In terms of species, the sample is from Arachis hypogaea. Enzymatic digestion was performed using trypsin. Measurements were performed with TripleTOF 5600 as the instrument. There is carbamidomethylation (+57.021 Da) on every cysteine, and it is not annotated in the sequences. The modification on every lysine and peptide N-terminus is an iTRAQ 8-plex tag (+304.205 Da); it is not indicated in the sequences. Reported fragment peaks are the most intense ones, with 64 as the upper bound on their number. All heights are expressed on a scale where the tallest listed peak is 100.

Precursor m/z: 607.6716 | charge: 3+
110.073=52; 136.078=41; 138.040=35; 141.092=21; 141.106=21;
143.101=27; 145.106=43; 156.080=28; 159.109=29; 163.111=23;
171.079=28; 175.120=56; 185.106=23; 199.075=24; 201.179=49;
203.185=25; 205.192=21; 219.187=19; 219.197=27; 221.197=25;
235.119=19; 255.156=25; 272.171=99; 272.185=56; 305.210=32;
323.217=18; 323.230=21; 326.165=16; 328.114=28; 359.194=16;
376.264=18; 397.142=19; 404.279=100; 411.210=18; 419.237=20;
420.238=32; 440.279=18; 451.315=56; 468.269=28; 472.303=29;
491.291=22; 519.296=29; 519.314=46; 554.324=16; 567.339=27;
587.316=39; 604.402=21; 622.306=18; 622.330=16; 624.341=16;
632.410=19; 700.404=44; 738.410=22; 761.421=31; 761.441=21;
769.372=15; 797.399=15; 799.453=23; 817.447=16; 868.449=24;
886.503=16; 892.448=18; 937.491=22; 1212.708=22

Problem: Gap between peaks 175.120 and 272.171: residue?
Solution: The gap is 97.051, which matches proline (P), residue mass 97.053.

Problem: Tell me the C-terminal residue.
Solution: It is arginine (R).

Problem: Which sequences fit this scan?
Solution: VYGNQAVVVSIDPR
Chance of being right: 99%

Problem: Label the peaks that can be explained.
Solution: 136.078 is immonium Y; 175.120 is y1; 272.171 is y2; 305.210 is intact tag; 404.279 is b1; 567.339 is b2; 587.316 is y5; 738.410 is b4; 937.491 is b6

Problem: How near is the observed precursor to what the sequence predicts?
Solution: Theory gives m/z 607.6772; the error is then -9.3 ppm.